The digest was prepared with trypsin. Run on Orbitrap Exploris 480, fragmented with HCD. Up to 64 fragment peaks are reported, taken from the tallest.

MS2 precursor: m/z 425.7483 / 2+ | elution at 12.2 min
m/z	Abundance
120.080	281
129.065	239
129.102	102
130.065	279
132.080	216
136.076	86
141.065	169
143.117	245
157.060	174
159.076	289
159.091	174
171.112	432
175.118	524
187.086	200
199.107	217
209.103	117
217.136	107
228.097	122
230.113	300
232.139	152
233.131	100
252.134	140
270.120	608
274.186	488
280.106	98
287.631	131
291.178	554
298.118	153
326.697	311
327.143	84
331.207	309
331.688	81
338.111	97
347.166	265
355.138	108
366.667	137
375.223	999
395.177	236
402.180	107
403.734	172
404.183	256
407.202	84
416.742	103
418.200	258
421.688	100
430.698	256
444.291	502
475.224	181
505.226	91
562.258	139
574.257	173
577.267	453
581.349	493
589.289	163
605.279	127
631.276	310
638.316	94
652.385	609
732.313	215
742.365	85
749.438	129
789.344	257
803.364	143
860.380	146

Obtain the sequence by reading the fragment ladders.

Given a precursor m/z of 425.7483 and a charge of 2+, the neutral mass equals 849.482 Da.

Here is the y series, read from the C-terminus and starting from water plus a proton (19.018):
y1 175.118: +156.100 = R
y2 274.186: +99.068 = V
y3 331.207: +57.021 = G
y4 444.291: +113.084 = L/I
y5 581.349: +137.058 = H
y6 652.385: +71.036 = A
y7 749.438: +97.053 = P
Between the last y ion and the whole peptide (MH+): 101.05 = T

b series | from N-terminus | start H+ (1.007):
b2 199.107: +198.100 = possibly P + T (order not shown)
b4 407.202: +208.095 = possibly A + H (order not shown)

Sequence matched: TPAHIGVR (theoretical mass 849.482 Da). Caveat: nothing in these steps tells L from I.

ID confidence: 99%
Peak labels:
175.12 y1
274.19 y2
331.21 y3
444.29 y4
581.35 y5
291.18 y5^2
652.39 y6
326.70 y6^2
749.44 y7
375.22 y7^2
199.11 b2
407.20 b4
252.13 b3-H2O
171.11 a2
416.74 p-H2O^2